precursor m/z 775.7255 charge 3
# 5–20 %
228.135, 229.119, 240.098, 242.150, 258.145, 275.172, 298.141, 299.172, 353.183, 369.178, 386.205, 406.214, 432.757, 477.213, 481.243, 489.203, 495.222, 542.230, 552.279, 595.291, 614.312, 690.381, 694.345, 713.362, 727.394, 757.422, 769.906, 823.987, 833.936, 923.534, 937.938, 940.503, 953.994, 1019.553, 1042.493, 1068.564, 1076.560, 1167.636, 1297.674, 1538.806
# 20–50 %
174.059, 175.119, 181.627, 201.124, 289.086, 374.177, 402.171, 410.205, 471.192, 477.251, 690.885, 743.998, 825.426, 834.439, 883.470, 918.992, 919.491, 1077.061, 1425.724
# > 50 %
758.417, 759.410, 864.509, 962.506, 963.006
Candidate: [Acetyl]-MDLSAVQIEEVQNVLHAMQK [near certain]
Modified residues: acetylation on the N-terminus; Molecular formula: C99H165N27O33S2; Precursor error: +1.8 ppm; Backbone bonds with an ion: 16 of 19; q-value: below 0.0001; Protein: Breast cancer type 1 susceptibility protein homolog (Brca1, A0A8C2M647); Residues: 24-43; Neutral mass: 2324.155 Da; Order taken from the database: N13-V14, Q19-K20
Matched peaks: 963.01 y17++ isotope, 962.51 y17++, 883.47 y15++, 289.09 b2, 919.49 y16++ isotope, 471.19 b4-H2O, 918.99 y16++, 174.06 b1, 402.17 b3, 1077.06 y19++ isotope, 825.43 y14-NH3++, 1425.72 y12, 834.44 y14++ isotope, 374.18 a3, 477.25 y4, 727.39 y6, 542.23 b5-H2O, 769.91 y13++, 1068.56 y9, 614.31 y5, 940.50 y8, 833.94 y14++, 1076.56 y19++, 406.21 y3, 1167.64 y10, 713.36 y12++, 489.20 b4, 1538.81 y13, 258.15 y2-NH3, 953.99 y17-NH3++, 386.21 int. SAVQ, 275.17 y2, 299.17 int. AVQ

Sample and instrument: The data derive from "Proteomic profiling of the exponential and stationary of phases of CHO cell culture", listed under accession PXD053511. This sample is of Cricetulus griseus origin. Conditions of this sample: strain: CHO-K1GS (non-antibody producing); material: cell pellet; medium: CD FortiCHO with 4 mM L-glutamine; treatment: cycloheximide before harvest; dose: 100 µg/ml for 5 min; time: 96 h (exponential phase). Digestion of the proteins employed trypsin. Spectra were recorded on Orbitrap Eclipse using HCD fragmentation.